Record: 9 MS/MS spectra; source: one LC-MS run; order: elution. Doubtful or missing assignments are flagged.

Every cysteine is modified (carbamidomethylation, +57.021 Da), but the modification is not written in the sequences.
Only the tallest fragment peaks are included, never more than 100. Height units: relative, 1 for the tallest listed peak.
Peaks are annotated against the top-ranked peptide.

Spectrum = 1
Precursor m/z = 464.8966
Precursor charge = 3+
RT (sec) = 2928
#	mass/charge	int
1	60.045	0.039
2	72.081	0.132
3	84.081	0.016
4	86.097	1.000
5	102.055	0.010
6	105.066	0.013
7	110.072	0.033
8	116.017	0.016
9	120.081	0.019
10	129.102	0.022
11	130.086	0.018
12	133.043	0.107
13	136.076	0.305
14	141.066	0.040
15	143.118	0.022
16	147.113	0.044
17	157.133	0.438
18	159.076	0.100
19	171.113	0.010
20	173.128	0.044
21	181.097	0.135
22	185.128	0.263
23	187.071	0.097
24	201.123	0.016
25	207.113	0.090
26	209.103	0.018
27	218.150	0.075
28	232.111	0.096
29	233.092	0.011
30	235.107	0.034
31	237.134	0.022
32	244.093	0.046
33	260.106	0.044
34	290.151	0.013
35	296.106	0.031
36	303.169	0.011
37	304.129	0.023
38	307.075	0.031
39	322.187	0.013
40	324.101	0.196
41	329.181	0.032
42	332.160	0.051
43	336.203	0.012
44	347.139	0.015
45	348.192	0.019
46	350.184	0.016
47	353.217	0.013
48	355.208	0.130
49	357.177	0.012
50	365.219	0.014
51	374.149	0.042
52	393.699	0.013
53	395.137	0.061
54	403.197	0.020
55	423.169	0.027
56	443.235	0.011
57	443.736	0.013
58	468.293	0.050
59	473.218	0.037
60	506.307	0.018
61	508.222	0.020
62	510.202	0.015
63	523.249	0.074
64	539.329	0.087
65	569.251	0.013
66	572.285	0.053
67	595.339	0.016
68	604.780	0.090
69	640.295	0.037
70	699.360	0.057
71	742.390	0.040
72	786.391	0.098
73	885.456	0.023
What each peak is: 147.113 (y1 +K), 218.150 (y2 +A), 355.208 (y3 +H), 468.293 (y4 +I), 539.329 (y5 +A), 699.360 (y6 +C), 350.184 (y6++), 786.391 (y7 +S), 393.699 (y7++), 885.456 (y8 +V), 443.235 (y8++), 523.249 (y9++ +C), 604.780 (y10++ +Y), 640.295 (y11++ +A), 185.128 (b2 +LA), 348.192 (b3 +Y), 508.222 (b4 +C), 129.102 (y1-H2O), 130.086 (y1-NH3), 201.123 (y2-NH3), 157.133 (a2), 207.113 (internal-AY-CO), 209.103 (internal-HA), 232.111 (internal-CV-CO), 235.107 (internal-AY), 260.106 (internal-CV), 296.106 (internal-YC-CO), 322.187 (internal-AIH), 324.101 (internal-YC), 347.139 (internal-CVS), 395.137 (internal-AYC), 423.169 (internal-YCV), 510.202 (internal-YCVS), 60.045 (Imm-S), 72.081 (Imm-V), 84.081 (Imm-K-NH3), 86.097 (Imm-L/I), 110.072 (Imm-H), 133.043 (Imm-C(cam)), 136.076 (Imm-Y)
Proposed peptide: LAYCVSCAIHAK, confident
Molecular formula: C60H97N17O17S2; Calculated mass: 1391.6690 Da; Mass error: -0.7 ppm; Protein match: 40S ribosomal protein S26 (CNAG_05525, J9VZT6)

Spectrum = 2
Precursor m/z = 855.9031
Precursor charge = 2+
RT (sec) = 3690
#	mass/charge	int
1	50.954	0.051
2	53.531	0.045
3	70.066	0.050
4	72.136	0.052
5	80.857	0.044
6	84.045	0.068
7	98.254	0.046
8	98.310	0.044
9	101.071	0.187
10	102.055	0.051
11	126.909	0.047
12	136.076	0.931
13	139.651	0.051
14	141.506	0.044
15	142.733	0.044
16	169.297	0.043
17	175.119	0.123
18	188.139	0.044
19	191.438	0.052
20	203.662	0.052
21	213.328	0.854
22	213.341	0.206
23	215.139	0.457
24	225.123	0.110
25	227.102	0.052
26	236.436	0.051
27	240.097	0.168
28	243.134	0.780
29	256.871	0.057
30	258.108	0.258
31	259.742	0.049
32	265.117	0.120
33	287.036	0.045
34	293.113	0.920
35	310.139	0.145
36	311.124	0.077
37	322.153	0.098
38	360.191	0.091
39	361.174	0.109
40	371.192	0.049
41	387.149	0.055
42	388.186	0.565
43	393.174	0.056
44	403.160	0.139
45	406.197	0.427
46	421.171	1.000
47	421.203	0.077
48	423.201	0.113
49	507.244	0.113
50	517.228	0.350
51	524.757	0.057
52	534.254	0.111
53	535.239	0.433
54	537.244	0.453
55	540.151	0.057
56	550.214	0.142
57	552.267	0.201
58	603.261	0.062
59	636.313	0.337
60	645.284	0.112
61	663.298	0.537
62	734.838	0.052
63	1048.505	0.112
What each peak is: 175.119 (y1 +R), 322.153 (y2 +M(ox)), 423.201 (y3 +T), 537.244 (y4 +N), 636.313 (y5 +V), 1048.505 (y9), 524.757 (y9++), 734.838 (y12++ +YEQ), 243.134 (b2 +EI), 406.197 (b3 +Y), 535.239 (b4 +E), 663.298 (b5 +Q), 225.123 (b2-H2O), 388.186 (b3-H2O), 517.228 (b4-H2O), 645.284 (b5-H2O), 102.055 (a1), 215.139 (a2), 507.244 (a4), 227.102 (internal-PE), 240.097 (internal-EQ-H2O), 258.108 (internal-EQ), 265.117 (internal-YE-CO), 293.113 (internal-YE), 403.160 (internal-YEQ-H2O), 421.171 (internal-YEQ), 534.254 (internal-IYEQ), 70.066 (Imm-P), 84.045 (Imm-E-H2O), 101.071 (Imm-Q), 136.076 (Imm-Y)
Proposed peptide: EIYEQPESVVNTM(ox)R, confident
Molecular formula: C72H115N19O27S; Calculated mass: 1709.7931 Da; Mass error: -0.8 ppm; Protein match: glutamine--fructose-6-phosphate transaminase (isomerizing) (CNAG_01164, J9VNJ0)

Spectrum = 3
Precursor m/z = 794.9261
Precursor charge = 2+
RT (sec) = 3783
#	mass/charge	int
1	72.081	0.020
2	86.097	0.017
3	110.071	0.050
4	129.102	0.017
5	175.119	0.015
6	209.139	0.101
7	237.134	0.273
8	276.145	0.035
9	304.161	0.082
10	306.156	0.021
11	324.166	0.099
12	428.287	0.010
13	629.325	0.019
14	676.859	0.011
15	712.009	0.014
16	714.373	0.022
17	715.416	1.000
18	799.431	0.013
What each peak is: 175.119 (y1 +R), 304.161 (y2 +E), 629.325 (y5 +PLD), 799.431 (y7 +GL), 676.859 (y14++), 237.134 (b2 +HV), 324.166 (b3 +S), 306.156 (b3-H2O), 209.139 (a2), 72.081 (Imm-V), 86.097 (Imm-L/I), 110.071 (Imm-H)
Proposed peptide: HVSPAGAAVGLPLDER, probable
Molecular formula: C69H113N21O22; Calculated mass: 1587.8369 Da; Mass error: +0.5 ppm; Protein match: Bifunctional purine biosynthesis protein ADE16 (ADE16, J9VJP1)

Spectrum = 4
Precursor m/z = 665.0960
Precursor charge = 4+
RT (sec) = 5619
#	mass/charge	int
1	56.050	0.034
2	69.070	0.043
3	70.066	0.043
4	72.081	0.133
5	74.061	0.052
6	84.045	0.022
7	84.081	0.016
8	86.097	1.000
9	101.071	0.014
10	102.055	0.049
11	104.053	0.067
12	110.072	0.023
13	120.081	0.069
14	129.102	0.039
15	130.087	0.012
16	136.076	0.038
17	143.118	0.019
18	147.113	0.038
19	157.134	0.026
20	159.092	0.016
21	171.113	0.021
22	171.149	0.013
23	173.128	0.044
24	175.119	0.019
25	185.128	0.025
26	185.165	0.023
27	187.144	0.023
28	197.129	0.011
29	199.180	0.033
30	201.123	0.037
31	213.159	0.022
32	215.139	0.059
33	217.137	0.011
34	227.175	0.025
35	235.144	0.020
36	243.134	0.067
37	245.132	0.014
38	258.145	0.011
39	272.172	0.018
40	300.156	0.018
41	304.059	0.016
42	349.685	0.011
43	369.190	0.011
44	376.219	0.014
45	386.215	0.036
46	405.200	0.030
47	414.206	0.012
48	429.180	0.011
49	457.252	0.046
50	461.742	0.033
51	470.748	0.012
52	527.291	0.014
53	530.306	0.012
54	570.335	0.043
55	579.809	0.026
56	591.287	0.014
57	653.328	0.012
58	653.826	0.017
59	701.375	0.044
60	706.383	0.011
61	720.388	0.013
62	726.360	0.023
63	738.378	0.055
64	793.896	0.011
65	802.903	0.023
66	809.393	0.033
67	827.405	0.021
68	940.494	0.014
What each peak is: 147.113 (y1 +K), 74.061 (y1++), 376.219 (y3 +TQ), 720.388 (y7), 579.809 (y11++), 653.328 (y12++ +M(ox)), 738.378 (y14++ +GL), 802.903 (y15++ +E), 213.159 (b2 +VI), 726.360 (b6), 827.405 (b7 +T), 414.206 (b7++), 940.494 (b8 +I), 470.748 (b8++), 527.291 (b9++ +I), 129.102 (y1-H2O), 130.087 (y1-NH3), 258.145 (y2-NH3), 706.383 (y14-CH4SO++), 793.896 (y15-H2O++), 809.393 (b7-H2O), 405.200 (b7-H2O++), 461.742 (b8-H2O++), 185.165 (a2), 143.118 (internal-GL-CO), 171.113 (internal-GL), 173.128 (internal-TV-CO), 187.144 (internal-TI-CO), 197.129 (internal-TI-H2O), 199.180 (internal-II-CO), 201.123 (internal-TV), 215.139 (internal-TI), 227.175 (internal-II), 243.134 (internal-IE), 300.156 (internal-IEG), 72.081 (Imm-V), 84.045 (Imm-E-H2O), 84.081 (Imm-K-NH3), 86.097 (Imm-L/I), 101.071 (Imm-Q), 102.055 (Imm-E), 104.053 (Imm-M), 110.072 (Imm-H), 120.081 (Imm-F), 653.826 (y12++ 13C)
Proposed peptide: VIHDNFTIIEGLM(ox)TTVHATTATQK, probable
Molecular formula: C116H189N31O38S; Calculated mass: 2656.3531 Da; Mass error: +0.7 ppm; Protein match: Glyceraldehyde-3-phosphate dehydrogenase (CNAG_06699, J9VRH1)

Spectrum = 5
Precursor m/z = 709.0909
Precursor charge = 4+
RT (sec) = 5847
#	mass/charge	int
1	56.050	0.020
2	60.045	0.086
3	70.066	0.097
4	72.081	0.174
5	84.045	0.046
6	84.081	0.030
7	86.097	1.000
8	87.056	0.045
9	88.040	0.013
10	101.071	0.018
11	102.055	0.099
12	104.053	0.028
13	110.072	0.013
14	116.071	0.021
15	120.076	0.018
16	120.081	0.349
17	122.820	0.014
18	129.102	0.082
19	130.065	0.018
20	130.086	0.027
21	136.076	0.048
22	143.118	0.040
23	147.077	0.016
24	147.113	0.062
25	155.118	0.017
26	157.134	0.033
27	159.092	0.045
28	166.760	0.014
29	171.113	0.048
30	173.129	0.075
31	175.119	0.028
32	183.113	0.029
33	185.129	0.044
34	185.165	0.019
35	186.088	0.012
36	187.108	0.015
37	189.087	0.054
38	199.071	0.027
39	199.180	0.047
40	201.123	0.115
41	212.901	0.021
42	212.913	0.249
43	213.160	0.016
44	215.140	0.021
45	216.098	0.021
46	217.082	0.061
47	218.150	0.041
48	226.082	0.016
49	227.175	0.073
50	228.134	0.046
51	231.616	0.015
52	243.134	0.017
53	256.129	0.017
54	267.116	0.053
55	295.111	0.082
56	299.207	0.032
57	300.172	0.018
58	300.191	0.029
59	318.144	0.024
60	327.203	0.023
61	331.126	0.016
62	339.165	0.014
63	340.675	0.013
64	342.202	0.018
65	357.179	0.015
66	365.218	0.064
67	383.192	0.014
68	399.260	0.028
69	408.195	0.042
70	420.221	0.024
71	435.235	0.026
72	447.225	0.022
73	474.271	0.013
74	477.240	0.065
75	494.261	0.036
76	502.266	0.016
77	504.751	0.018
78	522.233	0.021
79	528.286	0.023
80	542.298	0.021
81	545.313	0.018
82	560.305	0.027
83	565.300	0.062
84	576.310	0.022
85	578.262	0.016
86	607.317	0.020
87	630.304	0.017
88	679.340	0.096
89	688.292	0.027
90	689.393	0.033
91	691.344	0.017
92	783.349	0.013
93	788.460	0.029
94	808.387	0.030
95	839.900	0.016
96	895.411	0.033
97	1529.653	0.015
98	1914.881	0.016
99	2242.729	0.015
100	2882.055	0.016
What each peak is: 147.113 (y1 +K), 218.150 (y2 +A), 365.218 (y3 +F), 183.113 (y3++), 494.261 (y4 +E), 565.300 (y5 +A), 679.340 (y6 +N), 808.387 (y7 +E), 895.411 (y8 +S), 504.751 (y9++ +L), 185.129 (b2 +IA), 839.900 (b15++), 129.102 (y1-H2O), 130.086 (y1-NH3), 201.123 (y2-NH3), 477.240 (y4-NH3), 157.134 (a2), 186.088 (internal-NA), 189.087 (internal-SE-CO), 199.071 (internal-SE-H2O), 215.140 (internal-LE-CO), 217.082 (internal-SE), 243.134 (internal-LE), 318.144 (internal-PGY), 331.126 (internal-SEN), 522.233 (internal-PGYGF), 60.045 (Imm-S), 70.066 (Imm-P), 72.081 (Imm-V), 84.045 (Imm-E-H2O), 84.081 (Imm-K-NH3), 86.097 (Imm-L/I), 87.056 (Imm-N), 88.040 (Imm-D), 102.055 (Imm-E), 104.053 (Imm-M), 110.072 (Imm-H), 120.081 (Imm-F), 136.076 (Imm-Y)
Proposed peptide: IALEHEVDM(ox)IHPGYGFLSENAEFAK, probable
Molecular formula: C128H189N31O40S; Calculated mass: 2832.3429 Da; Mass error: -3.0 ppm; Protein match: Pyruvate carboxylase (CNAG_05907, J9VP17)

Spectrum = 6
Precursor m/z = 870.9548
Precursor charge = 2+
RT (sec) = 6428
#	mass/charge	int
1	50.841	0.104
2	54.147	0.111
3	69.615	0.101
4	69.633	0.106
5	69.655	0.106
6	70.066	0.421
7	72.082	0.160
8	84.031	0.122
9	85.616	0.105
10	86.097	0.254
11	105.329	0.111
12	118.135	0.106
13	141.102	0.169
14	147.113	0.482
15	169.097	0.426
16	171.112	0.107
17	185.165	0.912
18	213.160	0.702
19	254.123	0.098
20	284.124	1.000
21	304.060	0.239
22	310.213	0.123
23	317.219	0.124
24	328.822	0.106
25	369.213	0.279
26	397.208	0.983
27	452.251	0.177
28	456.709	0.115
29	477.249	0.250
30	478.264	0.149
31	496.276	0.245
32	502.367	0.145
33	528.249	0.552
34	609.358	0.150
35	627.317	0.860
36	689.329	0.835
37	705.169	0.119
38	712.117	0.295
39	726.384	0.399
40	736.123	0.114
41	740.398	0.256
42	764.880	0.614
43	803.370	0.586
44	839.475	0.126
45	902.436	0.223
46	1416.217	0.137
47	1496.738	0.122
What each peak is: 147.113 (y1 +K), 317.219 (y3 +GL), 477.249 (y4 +C), 689.329 (y6 +PD), 803.370 (y7 +N), 902.436 (y8 +V), 764.880 (y14++), 213.160 (b2 +VL), 310.213 (b3 +P), 496.276 (b5 +AD), 609.358 (b6 +L), 740.398 (b7 +M), 839.475 (b8 +V), 478.264 (b5-H2O), 185.165 (a2), 141.102 (internal-PA-CO), 169.097 (internal-PA), 171.112 (internal-GL), 284.124 (internal-PAD), 397.208 (internal-LPAD), 528.249 (internal-PADLM), 627.317 (internal-PADLMV), 70.066 (Imm-P), 72.082 (Imm-V), 86.097 (Imm-L/I)
Proposed peptide: VLPADLMVVNPDCGLK, confident
Molecular formula: C76H129N19O23S2; Calculated mass: 1739.8950 Da; Mass error: +0.0 ppm; Protein match: 5-methyltetrahydropteroyltriglutamate--homocysteine S-methyltransferase (CNAG_01890, J9VXF1)

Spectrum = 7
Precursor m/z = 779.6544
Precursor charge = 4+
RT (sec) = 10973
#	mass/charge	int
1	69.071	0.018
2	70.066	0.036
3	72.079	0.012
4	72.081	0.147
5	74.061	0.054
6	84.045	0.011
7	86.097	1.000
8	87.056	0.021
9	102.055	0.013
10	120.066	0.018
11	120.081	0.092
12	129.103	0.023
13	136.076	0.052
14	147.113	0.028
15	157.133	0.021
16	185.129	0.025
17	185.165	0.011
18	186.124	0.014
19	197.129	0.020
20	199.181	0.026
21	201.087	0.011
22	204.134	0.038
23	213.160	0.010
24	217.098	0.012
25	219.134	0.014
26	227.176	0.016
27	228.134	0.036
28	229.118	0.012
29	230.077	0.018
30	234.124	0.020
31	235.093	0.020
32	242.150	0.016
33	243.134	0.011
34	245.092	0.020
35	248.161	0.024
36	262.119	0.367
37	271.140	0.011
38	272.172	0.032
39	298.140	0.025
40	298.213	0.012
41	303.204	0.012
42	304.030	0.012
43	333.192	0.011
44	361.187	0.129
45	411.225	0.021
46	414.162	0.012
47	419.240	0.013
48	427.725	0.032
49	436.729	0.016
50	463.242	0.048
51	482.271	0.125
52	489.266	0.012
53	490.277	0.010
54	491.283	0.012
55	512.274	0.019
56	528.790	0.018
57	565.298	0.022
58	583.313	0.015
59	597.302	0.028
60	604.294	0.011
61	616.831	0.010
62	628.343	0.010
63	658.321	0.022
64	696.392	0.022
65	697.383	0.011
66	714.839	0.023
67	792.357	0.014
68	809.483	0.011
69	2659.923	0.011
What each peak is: 147.113 (y1 +K), 74.061 (y1++), 248.161 (y2 +T), 482.271 (y4 +PH), 597.302 (y5 +D), 262.119 (b2 +FN), 361.187 (b3 +V), 658.321 (b6 +PAE), 129.103 (y1-H2O), 245.092 (b2-NH3), 234.124 (a2), 333.192 (a3), 157.133 (internal-AL-CO), 185.129 (internal-AL), 197.129 (internal-VP), 199.181 (internal-LI-CO), 201.087 (internal-AE), 227.176 (internal-LI), 228.134 (internal-IN), 230.077 (internal-ND), 243.134 (internal-EL), 298.140 (internal-PAE), 298.213 (internal-ALI), 411.225 (internal-PAEL), 512.274 (internal-PAELT), 583.313 (internal-PAELTA), 70.066 (Imm-P), 72.081 (Imm-V), 84.045 (Imm-E-H2O), 86.097 (Imm-L/I), 87.056 (Imm-N), 102.055 (Imm-E), 120.081 (Imm-F), 136.076 (Imm-Y)
Proposed peptide: FNVPAELTALINDTTGTLIASNYVDPHTK, probable
Molecular formula: C139H219N35O46; Calculated mass: 3114.5873 Da; Mass error: +0.4 ppm; Protein match: Phosphotransferase (CNAG_05480, J9VWU8)

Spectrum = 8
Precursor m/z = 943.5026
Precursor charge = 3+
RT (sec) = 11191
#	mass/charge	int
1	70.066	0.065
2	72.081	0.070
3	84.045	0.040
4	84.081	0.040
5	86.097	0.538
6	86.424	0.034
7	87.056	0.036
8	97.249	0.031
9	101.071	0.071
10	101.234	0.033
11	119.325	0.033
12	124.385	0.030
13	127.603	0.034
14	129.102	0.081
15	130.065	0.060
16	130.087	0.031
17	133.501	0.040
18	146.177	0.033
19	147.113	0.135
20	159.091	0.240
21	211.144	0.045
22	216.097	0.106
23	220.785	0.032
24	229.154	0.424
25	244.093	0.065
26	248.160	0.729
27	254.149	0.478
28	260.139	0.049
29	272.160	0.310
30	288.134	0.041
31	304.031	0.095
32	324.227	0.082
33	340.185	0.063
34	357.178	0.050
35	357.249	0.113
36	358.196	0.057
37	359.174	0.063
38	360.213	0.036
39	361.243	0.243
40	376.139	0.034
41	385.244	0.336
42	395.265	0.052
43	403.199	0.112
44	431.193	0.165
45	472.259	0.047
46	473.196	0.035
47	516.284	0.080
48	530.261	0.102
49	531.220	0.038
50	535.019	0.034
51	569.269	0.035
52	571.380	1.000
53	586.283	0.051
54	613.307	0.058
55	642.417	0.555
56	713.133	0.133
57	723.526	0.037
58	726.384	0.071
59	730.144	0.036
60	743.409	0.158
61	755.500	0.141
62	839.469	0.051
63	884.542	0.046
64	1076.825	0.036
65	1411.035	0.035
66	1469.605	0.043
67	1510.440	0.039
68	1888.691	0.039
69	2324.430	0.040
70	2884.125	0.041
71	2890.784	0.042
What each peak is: 147.113 (y1 +K), 248.160 (y2 +T), 361.243 (y3 +I), 571.380 (y5 +PL), 642.417 (y6 +A), 755.500 (y7 +I), 884.542 (y8 +E), 272.160 (b3 +GTI), 385.244 (b4 +I), 516.284 (b5 +M), 743.409 (b7 +NL), 129.102 (y1-H2O), 130.087 (y1-NH3), 229.154 (y4-NH3++), 254.149 (b3-H2O), 726.384 (b7-NH3), 839.469 (b8-NH3), 357.249 (a4), 211.144 (internal-PL), 216.097 (internal-QS), 244.093 (internal-NE), 260.139 (internal-TW-CO), 288.134 (internal-TW), 324.227 (internal-PLI), 357.178 (internal-NEI), 359.174 (internal-IMN), 395.265 (internal-IAPL), 472.259 (internal-IIMN), 531.220 (internal-TWNE), 70.066 (Imm-P), 84.045 (Imm-E-H2O), 84.081 (Imm-K-NH3), 86.097 (Imm-L/I), 87.056 (Imm-N), 101.071 (Imm-Q), 159.091 (Imm-W)
Proposed peptide: GTIIMNLLSDAAQSQTWNEIAPLITK, probable
Molecular formula: C125H206N32O40S; Calculated mass: 2827.4790 Da; Mass error: +2.5 ppm; Protein match: Ketol-acid reductoisomerase, mitochondrial (CNAG_05725, J9VP67)

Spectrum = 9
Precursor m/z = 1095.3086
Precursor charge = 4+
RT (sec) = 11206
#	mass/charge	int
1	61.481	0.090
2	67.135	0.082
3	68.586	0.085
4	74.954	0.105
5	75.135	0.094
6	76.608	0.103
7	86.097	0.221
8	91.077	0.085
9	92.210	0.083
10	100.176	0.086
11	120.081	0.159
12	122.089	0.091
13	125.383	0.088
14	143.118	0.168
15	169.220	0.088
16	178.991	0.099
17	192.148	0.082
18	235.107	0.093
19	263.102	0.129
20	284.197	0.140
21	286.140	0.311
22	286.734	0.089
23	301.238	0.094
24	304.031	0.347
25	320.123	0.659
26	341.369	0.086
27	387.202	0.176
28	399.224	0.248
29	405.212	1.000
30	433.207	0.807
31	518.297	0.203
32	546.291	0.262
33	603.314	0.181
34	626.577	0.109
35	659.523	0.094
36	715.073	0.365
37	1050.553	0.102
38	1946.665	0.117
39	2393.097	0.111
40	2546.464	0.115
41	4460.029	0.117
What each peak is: 263.102 (b2 +FD), 320.123 (b3 +G), 433.207 (b4 +I), 546.291 (b5 +L), 603.314 (b6 +G), 235.107 (a2), 405.212 (a4), 518.297 (a5), 284.197 (internal-GIL), 286.140 (internal-DGI), 399.224 (internal-DGIL), 86.097 (Imm-L/I), 120.081 (Imm-F)
Proposed peptide: FDGILGLGYDTISVNHIVPPFYNMLNQHLLDEPVFSFR, possible

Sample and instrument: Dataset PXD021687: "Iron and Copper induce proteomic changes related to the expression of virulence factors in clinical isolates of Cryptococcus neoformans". Origin (species): Cryptococcus neoformans VNI. Cells were broken by bead beating in lysis buffer and the cytoplasmic extract was cleaned on a concentrator gel. Proteins were reduced, alkylated and digested in-gel with trypsin. Label-free nanoLC-MS/MS was run on an EASY-nLC1000 with a Q Exactive HF. Experimental condition: strain: clinical isolate 2807 (VNI); material: cytoplasmic protein extract of yeast cells; medium: minimal medium. The peptides come from proteins digested with trypsin. Mass spectrometer used: Q Exactive HF.